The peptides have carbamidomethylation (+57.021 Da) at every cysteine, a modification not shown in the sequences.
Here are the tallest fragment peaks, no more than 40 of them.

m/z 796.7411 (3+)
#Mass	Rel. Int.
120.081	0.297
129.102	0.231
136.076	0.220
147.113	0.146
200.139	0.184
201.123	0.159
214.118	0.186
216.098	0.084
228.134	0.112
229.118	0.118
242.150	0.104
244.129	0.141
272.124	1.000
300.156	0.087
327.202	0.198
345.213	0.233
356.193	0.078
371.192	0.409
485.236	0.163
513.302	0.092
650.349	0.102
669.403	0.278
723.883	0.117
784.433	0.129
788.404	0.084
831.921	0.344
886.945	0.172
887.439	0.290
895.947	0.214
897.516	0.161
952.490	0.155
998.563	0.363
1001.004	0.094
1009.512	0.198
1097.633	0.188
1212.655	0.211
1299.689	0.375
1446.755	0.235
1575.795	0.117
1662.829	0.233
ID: (+43.01)-DIVNLQSEFSDVTLDRPAPTK
Confidence in the match: 0.90
Modified residues: carbamylation on the N-terminus
Molecular formula: C103H166N28O37
Monoisotopic mass: 2387.1969 Da
Share of listed intensity explained: 96%
Backbone bonds with an ion: 17 of 20
Residues whose order the peaks leave open: D1-I2, P17-A18, P19-T20
Peak annotations:
* 120.081 = imm. F
* 129.102 = y1-H2O
* 147.113 = y1
* 200.139 = internal-NL-CO
* 201.123 = internal-VT
* 214.118 = internal-VN
* 216.098 = internal-QS
* 228.134 = internal-NL
* 229.118 = internal-LD
* 242.150 = internal-LQ
* 244.129 = a2
* 272.124 = b2
* 327.202 = y3-H2O
* 345.213 = y3
* 356.193 = internal-NLQ
* 371.192 = b3
* 485.236 = b4
* 513.302 = y5
* 650.349 = y12++
* 669.403 = y6
* 723.883 = y13++
* 784.433 = y7
* 788.404 = y14++
* 831.921 = y15++
* 886.945 = y16-H2O++
* 887.439 = y16-NH3++
* 895.947 = y16++
* 897.516 = y8
* 952.490 = y17++
* 998.563 = y9
* 1001.004 = y18-NH3++
* 1009.512 = y18++
* 1097.633 = y10
* 1212.655 = y11
* 1299.689 = y12
* 1446.755 = y13
* 1575.795 = y14
* 1662.829 = y15

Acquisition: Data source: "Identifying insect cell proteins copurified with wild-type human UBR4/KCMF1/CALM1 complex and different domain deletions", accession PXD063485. The sample comes from Trichoplusia ni. Cleavage enzyme: trypsin. Tandem mass spectra were obtained on Orbitrap Exploris 480 by means of HCD fragmentation.